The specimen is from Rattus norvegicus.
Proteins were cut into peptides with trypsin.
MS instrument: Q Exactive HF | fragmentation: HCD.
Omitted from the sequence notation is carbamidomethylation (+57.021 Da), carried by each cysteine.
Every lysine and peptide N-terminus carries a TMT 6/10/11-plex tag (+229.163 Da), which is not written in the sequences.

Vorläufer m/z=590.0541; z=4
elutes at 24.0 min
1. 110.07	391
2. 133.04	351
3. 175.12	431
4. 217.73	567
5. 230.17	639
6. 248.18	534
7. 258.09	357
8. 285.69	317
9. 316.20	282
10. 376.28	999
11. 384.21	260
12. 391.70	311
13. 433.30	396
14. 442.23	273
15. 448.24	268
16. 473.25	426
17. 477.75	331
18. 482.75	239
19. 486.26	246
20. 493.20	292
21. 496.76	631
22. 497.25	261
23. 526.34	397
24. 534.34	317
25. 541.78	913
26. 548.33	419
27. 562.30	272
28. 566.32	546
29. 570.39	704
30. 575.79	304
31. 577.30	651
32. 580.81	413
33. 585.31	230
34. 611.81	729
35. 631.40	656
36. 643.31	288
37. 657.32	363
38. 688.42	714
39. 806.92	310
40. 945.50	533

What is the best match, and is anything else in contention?
AHQPYGAQACVPCGPGTK
Estimated confidence: 0.99

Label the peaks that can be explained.
y1 376.28
y3 534.34
y4 631.40
y4^2 316.20
y5 688.42
y7 945.50
y7^2 473.25
b3 566.32
b6^2 442.23
b7^2 477.75
b8^2 541.78
b9^2 577.30
b10^2 657.32
internal-PC 258.09
imm H 110.07
imm C(cam) 133.04
tag ion 230.17

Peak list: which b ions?
b3, b6, b7, b8, b9 and b10.

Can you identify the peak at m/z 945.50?
m/z 945.50 is assigned as y7, that is, the last 7 residues (PCGPGTK), charge 1+.

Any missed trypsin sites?
Zero.